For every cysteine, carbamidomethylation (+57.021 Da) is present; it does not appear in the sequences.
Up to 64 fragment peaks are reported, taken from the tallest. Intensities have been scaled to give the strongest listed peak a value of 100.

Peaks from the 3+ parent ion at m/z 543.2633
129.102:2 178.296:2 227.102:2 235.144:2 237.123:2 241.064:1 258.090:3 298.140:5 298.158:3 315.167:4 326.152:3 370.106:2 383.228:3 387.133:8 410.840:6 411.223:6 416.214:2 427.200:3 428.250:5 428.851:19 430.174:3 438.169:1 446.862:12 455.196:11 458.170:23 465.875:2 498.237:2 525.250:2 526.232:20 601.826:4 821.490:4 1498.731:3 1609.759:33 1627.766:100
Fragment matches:
  1627.766 precursor
  1498.731 y13
Sequence: EAINVEQAFQTIAR + a calcium ion in place of two protons (+37.947 Da) (site open) (confidence 40%) or something else (confidence 60%)

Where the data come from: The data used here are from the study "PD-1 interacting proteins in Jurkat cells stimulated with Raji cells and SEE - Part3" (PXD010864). The biological material was derived from Homo sapiens. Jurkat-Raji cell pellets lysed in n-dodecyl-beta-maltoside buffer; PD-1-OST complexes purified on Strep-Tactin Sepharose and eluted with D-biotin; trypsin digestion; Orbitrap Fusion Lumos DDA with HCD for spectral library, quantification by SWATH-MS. Conditions of this sample: strain: Jurkat T cells with Raji B cells; material: cell lysate; extract: Strep-Tactin affinity purification of PD-1 complexes. Proteins were proteolysed with trypsin. Acquired on Orbitrap Fusion Lumos. Charge deconvolution was applied to those fragments whose charge was readable.